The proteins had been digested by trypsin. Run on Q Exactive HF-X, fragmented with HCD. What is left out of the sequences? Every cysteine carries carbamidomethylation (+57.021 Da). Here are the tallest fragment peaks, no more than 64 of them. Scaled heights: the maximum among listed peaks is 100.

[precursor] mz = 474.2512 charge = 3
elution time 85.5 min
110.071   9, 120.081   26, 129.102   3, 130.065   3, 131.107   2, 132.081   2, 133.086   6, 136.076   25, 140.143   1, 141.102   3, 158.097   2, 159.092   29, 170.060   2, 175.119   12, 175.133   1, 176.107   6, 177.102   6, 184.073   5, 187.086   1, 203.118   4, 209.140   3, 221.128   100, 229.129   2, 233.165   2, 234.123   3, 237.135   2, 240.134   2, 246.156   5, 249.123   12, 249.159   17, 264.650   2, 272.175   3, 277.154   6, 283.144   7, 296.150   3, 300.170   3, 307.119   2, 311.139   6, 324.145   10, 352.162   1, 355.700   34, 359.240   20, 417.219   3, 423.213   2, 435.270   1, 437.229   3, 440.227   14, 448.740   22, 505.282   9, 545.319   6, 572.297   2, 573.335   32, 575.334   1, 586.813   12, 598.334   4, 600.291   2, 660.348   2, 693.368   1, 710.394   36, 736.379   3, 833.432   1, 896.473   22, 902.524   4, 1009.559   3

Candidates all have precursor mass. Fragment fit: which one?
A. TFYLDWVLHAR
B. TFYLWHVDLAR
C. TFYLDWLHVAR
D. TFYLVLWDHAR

TFYLWHVDLAR, labeled B. Matching the b and y ions to the spectrum gives 9 for A, 13 for B, 9 for C and 9 for D.

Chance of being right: 99%
Identified fragments: {"y(1)": 175.12, "y(2)": 246.16, "y(3)": 359.24, "y(5)": 573.34, "y(6)": 710.39, "y(6) 2+": 355.70, "y(7)": 896.47, "y(7) 2+": 448.74, "y(8)": 1009.56, "y(8) 2+": 505.28, "y(9) 2+": 586.81, "y(10) 2+": 660.35, "b(2)": 249.12, "y(2)-NH3": 229.13, "y(6)-NH3": 693.37, "y(7)-NH3 2+": 440.23, "a(2)": 221.13, "HV-CO internal": 209.14, "HV internal": 237.14, "YL-CO internal": 249.16, "LW-CO internal": 272.18, "YL internal": 277.15, "FY-CO internal": 283.14, "WH-CO internal": 296.15, "LW internal": 300.17, "FY internal": 311.14, "WH internal": 324.15, "HVD internal": 352.16, "WHV internal": 423.21, "LWH internal": 437.23, "YLWH internal": 600.29, "immonium H": 110.07, "immonium F": 120.08, "immonium Y": 136.08, "immonium W": 159.09}